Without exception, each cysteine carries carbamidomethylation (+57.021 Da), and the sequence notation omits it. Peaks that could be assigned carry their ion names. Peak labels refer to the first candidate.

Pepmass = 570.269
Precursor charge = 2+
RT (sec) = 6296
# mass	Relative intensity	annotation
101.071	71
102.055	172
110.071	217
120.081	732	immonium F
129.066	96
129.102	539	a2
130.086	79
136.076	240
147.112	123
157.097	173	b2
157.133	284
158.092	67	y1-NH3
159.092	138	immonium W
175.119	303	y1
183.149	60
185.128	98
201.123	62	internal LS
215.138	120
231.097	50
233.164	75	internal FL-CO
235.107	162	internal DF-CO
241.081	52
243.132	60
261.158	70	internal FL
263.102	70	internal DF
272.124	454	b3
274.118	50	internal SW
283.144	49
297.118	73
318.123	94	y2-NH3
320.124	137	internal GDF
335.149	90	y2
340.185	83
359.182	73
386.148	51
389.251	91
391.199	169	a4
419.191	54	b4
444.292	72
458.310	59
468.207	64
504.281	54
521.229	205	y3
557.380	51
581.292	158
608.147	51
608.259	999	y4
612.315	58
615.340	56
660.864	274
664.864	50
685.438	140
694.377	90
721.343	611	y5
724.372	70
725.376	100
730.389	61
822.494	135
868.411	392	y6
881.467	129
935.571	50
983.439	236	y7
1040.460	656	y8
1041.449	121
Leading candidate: VGDFLSWCR
Estimated probability: 0.99
PTMs: only the fixed ones
Molecular formula: C51H74N14O14S
Calculated mass: 1138.5230 Da
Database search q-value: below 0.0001
Protein's organism: Mus musculus
Precursor neutral mass: 1138.523 Da

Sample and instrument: The sample material stems from Mus musculus. Sample conditions: genotype: wild type; material: lung; extract: integral membrane fraction (carbonate-extracted); time: adult. Proteins were subjected to digestion with trypsin.